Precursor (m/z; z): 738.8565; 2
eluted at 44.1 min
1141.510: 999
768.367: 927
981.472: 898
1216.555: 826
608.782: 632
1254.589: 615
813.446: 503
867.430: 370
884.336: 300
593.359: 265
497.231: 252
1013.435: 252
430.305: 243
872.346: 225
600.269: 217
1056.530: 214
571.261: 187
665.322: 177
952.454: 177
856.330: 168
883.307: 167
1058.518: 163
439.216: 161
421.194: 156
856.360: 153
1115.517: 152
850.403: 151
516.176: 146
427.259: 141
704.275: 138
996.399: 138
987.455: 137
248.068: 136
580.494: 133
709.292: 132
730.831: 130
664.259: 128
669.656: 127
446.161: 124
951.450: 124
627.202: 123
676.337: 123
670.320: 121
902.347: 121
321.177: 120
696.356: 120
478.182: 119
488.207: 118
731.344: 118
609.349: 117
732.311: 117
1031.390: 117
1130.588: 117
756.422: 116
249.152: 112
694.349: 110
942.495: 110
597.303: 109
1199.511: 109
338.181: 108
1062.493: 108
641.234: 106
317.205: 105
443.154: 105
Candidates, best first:
1. FIC(+57.02)NEGYYLIGK | 99%
Modifications: carbamidomethylation on C3
Precursor mass error: -9.1 ppm
Explained intensity: 27%
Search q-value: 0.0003
Cleavage: one end was not made by the enzyme
Residues whose order the peaks leave open: L9-K12
Peaks accounted for:
- y10, 1216.56
- y10^2+, 608.78
- y7, 813.45
- y5, 593.36
- y4, 430.31
- y10-NH3^2+, 600.27
- y9, 1056.53
- y11^2+, 665.32
- b3, 421.19
- b6-NH3, 704.28
- b5, 664.26
- y6, 756.42
- y8, 942.50
- y10-NH3, 1199.51

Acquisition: The sample: organism: Macaca fascicularis; material: sperm. Cleaved with trypsin. For these measurements the instrument was timsTOF Pro.